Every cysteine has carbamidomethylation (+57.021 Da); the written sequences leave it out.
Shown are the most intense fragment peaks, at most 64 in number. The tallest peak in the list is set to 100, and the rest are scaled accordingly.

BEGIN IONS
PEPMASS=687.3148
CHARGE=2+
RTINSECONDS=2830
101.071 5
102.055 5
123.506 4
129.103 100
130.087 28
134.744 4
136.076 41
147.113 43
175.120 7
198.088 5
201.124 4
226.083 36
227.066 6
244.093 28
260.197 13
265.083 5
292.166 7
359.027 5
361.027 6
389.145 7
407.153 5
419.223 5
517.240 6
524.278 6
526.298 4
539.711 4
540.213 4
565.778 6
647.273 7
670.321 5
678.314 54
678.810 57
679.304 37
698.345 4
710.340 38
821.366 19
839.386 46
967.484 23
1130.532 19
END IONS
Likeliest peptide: QDYKEGEM(diox)TLK, good
Modifications: dioxidation on M8
Chemical formula: C57H92N14O23S
Monoisotopic mass: 1372.6180 Da
Precursor error: -2.2 ppm
Cleavages seen: 7 of 10
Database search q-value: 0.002
Source protein: Proteasome subunit alpha type-4 (PSMA4, P25789)
Order not shown by the fragments: Q1-D2, G6-E7, M8-T9
Annotated peaks:
* 101.07 = a1
* 102.06 = E immonium
* 129.10 = y1-18
* 130.09 = y1-17
* 136.08 = Y immonium
* 147.11 = y1
* 226.08 = b2-18
* 227.07 = b2-17
* 244.09 = b2
* 260.20 = y2
* 292.17 = int. YK
* 389.15 = b3-18
* 407.15 = b3
* 517.24 = b4-18
* 524.28 = y4
* 565.78 = y9^2
* 647.27 = b5-17
* 678.31 = p-18^2
* 678.81 = p-17^2
* 710.34 = y6
* 821.37 = y7-18
* 839.39 = y7
* 967.48 = y8
* 1130.53 = y9

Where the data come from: Species of origin: Homo sapiens. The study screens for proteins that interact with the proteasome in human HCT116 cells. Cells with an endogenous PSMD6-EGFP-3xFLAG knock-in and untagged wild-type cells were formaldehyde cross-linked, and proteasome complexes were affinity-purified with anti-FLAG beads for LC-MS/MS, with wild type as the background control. Recorded for this sample: strain: HCT116; material: cells; genotype: PSMD6-EGFP-3xFLAG knock-in (homozygous); treatment: formaldehyde cross-linking 0.2%; extract: anti-FLAG pull-down, FLAG peptide elution. Digestion: trypsin. Recorded with HCD fragmentation (instrument: Q Exactive).